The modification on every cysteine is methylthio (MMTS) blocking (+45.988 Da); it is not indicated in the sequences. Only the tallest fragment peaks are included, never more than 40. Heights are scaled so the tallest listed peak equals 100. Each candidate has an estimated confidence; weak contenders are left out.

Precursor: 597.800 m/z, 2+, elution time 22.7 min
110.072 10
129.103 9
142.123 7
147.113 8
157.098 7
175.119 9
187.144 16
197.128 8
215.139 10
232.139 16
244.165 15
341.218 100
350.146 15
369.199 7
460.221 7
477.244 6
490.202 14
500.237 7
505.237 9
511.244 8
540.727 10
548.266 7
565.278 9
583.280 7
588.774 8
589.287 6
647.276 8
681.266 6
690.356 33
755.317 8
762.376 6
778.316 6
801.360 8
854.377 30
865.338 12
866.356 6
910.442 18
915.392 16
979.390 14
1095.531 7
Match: VGQGYPHDPPK, firm, 99%
Modified residues: none | Monoisotopic mass: 1193.5829 Da | Bond coverage: 7 of 10
What each peak is: 147.113: y1; 244.165: y2; 341.218: y3; 690.356: y6; 910.442: y8; 1095.531: y10; 548.266: y10++; 157.098: b2; 505.237: b5; 854.377: b8; 511.244: y9-NH3++; 129.103: a2; 477.244: a5; 589.287: parent-NH3++; 350.146: internal PHD; 110.072: H immonium

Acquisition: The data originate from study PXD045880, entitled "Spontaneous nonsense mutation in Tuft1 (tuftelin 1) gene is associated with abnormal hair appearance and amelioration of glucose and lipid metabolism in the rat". The specimen is from Rattus norvegicus. Recorded for this sample: strain: BXH6 recombinant inbred; material: liver; genotype: Tuft1 nonsense mutant. Protease for the digest: trypsin. Acquisition: HCD on Orbitrap Exploris 480.